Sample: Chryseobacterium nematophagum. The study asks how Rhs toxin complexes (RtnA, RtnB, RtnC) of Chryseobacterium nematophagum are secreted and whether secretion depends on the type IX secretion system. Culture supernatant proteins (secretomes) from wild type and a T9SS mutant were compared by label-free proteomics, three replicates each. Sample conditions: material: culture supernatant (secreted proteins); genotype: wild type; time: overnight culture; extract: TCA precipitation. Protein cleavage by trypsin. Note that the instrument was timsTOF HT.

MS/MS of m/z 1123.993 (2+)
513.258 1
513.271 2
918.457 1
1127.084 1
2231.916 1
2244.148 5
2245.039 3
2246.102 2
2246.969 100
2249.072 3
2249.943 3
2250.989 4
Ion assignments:
2246.97 prec
First choice: WNFAHESWQC[+57.0215]PASENDLR
P(correct): 60%
Precursor neutral mass: 2245.971 Da